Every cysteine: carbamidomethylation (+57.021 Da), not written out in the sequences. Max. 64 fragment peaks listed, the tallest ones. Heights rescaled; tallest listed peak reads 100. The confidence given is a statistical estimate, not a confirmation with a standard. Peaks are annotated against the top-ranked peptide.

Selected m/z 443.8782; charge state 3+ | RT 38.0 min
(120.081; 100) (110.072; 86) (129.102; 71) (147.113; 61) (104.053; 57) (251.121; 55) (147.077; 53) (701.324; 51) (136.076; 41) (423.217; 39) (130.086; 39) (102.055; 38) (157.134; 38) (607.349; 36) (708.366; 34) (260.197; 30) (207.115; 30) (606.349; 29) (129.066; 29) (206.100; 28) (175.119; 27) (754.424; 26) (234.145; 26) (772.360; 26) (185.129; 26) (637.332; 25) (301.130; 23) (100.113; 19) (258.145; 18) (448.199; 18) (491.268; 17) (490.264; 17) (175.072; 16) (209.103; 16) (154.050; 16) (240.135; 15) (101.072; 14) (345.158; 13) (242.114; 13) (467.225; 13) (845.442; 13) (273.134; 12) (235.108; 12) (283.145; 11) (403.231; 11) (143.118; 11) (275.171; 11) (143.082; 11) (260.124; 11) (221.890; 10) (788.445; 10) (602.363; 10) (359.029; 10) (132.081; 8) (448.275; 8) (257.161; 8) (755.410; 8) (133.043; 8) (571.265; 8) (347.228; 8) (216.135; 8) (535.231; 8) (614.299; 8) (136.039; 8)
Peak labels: 147.113 is y1; 275.171 is y2; 403.231 is y4; 490.264 is y5; 637.332 is y6; 708.366 is y7; 423.217 is y8²⁺; 175.072 is b2; 129.102 is y1-H2O; 130.086 is y1-NH3; 257.161 is y2-H2O; 258.145 is y2-NH3; 147.077 is a2; 448.199 is int. FYH; 535.231 is int. SFYH; 101.072 is imm. Q; 110.072 is imm. H; 120.081 is imm. F; 136.076 is imm. Y
Proposed peptides:
1) SSFYHAFSGAQK, probability 99%
Molecular formula: C61H84N16O18 | Theoretical neutral mass: 1328.6149 Da | Error: -1.6 ppm | Share of listed intensity explained: 43% | Bonds covered: 8 of 11 | Neutral mass: 1328.613 Da

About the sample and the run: Source organism: Homo sapiens. These are HCD spectra.